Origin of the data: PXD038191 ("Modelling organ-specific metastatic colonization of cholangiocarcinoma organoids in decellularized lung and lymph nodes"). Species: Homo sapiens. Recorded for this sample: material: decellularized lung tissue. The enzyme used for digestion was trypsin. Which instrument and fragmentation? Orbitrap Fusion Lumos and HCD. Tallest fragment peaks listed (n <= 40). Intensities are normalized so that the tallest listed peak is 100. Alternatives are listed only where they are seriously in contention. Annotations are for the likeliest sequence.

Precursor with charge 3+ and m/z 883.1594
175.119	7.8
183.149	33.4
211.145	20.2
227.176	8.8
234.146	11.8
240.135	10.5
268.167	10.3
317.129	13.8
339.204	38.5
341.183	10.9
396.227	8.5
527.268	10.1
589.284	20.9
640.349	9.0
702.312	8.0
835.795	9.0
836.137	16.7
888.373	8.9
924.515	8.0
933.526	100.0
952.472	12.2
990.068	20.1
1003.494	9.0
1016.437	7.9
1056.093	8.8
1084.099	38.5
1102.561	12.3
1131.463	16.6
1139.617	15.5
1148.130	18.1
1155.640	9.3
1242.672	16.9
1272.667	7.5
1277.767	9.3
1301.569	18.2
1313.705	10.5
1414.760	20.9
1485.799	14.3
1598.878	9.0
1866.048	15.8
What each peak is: y2 = 234.15 | y5 = 589.28 | y13 = 1414.76 | y14 = 1485.80 | y15 = 1598.88 | y18 = 1866.05 | y18 2+ = 933.53 | y19 2+ = 990.07 | y21 2+ = 1084.10 | y22 2+ = 1148.13 | y24 3+ = 835.80 | b3 = 240.14 | y18-H2O 2+ = 924.52 | y22-NH3 2+ = 1139.62 | b25-NH3 2+ = 1242.67 | PL-CO internal = 183.15 | PL internal = 211.15 | LL internal = 227.18 | LPG internal = 268.17 | QGM internal = 317.13 | PLQ internal = 339.20 | PLQG internal = 396.23 | PLQGM internal = 527.27 | PLQGML internal = 640.35 | y24 3+ iso1 = 836.14
Suggested sequence: AAPLQGMLPGLLAPLRTLSGTPEESK - 0.90
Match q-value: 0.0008
From protein: Isoform 4 of Collagen alpha-3(VI) chain (COL6A3, P12111-4)
Position in protein: 203-228
Neutral mass: 2646.456 Da
Residues the ladder does not order: G6-M7, P9-L11, P14-T21, P22-E24, S25-K26